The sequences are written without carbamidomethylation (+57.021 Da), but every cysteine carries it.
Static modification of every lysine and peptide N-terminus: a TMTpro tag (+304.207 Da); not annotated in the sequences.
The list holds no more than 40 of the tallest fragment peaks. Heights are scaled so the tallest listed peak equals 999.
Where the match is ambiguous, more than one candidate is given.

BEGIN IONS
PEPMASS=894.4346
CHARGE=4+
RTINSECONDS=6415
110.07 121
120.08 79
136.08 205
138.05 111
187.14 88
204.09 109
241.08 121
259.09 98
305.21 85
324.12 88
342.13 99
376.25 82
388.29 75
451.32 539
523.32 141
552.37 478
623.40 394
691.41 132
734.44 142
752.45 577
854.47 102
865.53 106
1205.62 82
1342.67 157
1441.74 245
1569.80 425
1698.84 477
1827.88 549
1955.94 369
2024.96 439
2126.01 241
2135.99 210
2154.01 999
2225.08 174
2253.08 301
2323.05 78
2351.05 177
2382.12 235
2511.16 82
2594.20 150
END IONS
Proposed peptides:
1. AFPAYYTSHVQEEQS[+79.9663]EVEETIEATK | 95%
Calculated monoisotopic mass: 3573.7049 Da; Intensity explained: 86%; Backbone bonds with an ion: 17 of 24; Organism: Rattus norvegicus; Order not fixed by the main ion series: P3-A4, Y6-S8, S15-V17, E18-T20
Assigned peaks: 451.32 y1, 552.37 y2, 623.40 y3, 752.45 y4, 865.53 y5, 376.25 b1, 523.32 b2, 691.41 b4, 854.47 b5, 1205.62 b8, 1342.67 b9, 1441.74 b10, 1569.80 b11, 1698.84 b12, 1827.88 b13, 1955.94 b14, 2351.05 b17, 734.44 y4-H2O, 2024.96 b15-H3PO4, 2154.01 b16-H3PO4, 2253.08 b17-H3PO4, 2382.12 b18-H3PO4, 2511.16 b19-H3PO4, 2323.05 a17, 241.08 internal EE-H2O, 259.09 internal EE, 110.07 imm H, 120.08 imm F, 136.08 imm Y, 305.21 whole tag

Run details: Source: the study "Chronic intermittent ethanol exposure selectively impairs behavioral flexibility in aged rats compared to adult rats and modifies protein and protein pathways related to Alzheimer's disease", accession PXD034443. Organism of origin: Rattus norvegicus. Recorded for this sample: material: hippocampus; time: aged (70 weeks old at start); extract: phosphopeptide enrichment; tmt mix: ethanol gavage and water gavage rats; fraction: 11. The digest was prepared with trypsin. The peptides were measured on Q Exactive HF.